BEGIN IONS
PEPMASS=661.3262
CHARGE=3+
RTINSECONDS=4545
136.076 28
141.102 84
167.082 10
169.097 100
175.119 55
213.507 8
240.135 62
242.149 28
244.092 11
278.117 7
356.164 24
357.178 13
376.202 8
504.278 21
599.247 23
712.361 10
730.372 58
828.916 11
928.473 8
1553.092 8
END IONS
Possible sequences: {"[Gln->pyro-Glu]-QMLQDLGREPTPEELSR": "90%"}
PTMs: cyclisation to pyroglutamate on the N-terminus
Elemental formula: C83H136N24O30S
Calculated mass: 1980.9575 Da
Precursor mass error: -0.4 ppm
Backbone bonds with an ion: 6 of 16
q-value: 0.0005
Order not fixed by the main ion series: Q1-L3, Q4-D5, L6-E9, P10-T11, P12-E13, E14-S16
Peak labels: {"y1": 175.12, "b3": 356.16, "y6-NH3++": 357.18, "y4": 504.28, "b5": 599.25, "y6-H2O": 712.36, "y6": 730.37, "y8": 928.47}

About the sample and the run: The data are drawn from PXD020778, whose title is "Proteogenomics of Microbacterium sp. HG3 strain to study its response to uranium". In terms of species, the sample is from Microbacterium sp. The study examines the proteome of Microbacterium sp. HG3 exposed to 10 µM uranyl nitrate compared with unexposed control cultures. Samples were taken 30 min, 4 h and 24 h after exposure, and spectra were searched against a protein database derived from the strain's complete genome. Conditions of this sample: strain: HG3. The digesting enzyme was trypsin. Source instrument: Q Exactive HF.